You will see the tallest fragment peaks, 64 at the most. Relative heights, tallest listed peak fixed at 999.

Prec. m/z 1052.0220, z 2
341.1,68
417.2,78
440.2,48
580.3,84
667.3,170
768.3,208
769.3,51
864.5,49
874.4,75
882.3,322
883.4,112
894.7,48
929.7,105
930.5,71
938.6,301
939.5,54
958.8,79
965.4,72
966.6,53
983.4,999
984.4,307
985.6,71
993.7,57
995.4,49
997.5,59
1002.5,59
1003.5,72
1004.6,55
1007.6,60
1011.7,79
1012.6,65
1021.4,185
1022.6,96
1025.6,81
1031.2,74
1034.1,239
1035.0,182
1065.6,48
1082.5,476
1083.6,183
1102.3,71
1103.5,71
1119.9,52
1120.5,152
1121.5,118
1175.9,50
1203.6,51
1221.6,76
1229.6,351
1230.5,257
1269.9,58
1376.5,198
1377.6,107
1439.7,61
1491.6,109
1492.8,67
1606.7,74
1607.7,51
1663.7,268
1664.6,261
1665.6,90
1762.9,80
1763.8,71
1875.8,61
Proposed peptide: VQLVGDDFFVTNTSYLER
Estimated confidence: confident
Molecular formula: C95H143N23O31; Error: -1.2 ppm; Share of listed intensity explained: 78%; Backbone bonds with an ion: 15 of 17; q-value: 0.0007; Neutral mass: 2102.029 Da
Peak labels:
* 417.2 = y3
* 580.3 = y4
* 667.3 = y5
* 768.3 = y6
* 882.3 = y7
* 983.4 = y8
* 1082.5 = y9
* 1229.6 = y10
* 1376.5 = y11
* 1491.6 = y12
* 1606.7 = y13
* 1663.7 = y14
* 1762.9 = y15
* 1875.8 = y16
* 938.6 = y16(2+)
* 1002.5 = y17(2+)
* 341.1 = b3
* 440.2 = b4
* 874.4 = b8
* 1021.4 = b9
* 1120.5 = b10
* 1221.6 = b11
* 864.5 = y7-H2O
* 965.4 = y8-H2O
* 1065.6 = y9-NH3
* 1003.5 = b9-H2O
* 1103.5 = b10-NH3
* 1203.6 = b11-H2O
* 769.3 = y6 isotope
* 883.4 = y7 isotope
* 966.6 = y8-H2O isotope
* 984.4 = y8 isotope
* 1004.6 = b9-H2O isotope
* 1022.6 = b9 isotope
* 1083.6 = y9 isotope
* 1121.5 = b10 isotope
* 1230.5 = y10 isotope
* 1377.6 = y11 isotope
* 1607.7 = y13 isotope
* 1664.6 = y14 isotope
* 1763.8 = y15 isotope

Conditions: Enzymatic digestion was performed using trypsin. Recorded with CID fragmentation (instrument: LTQ Orbitrap Velos). The fragment scans are low resolution (about ±0.5 m/z).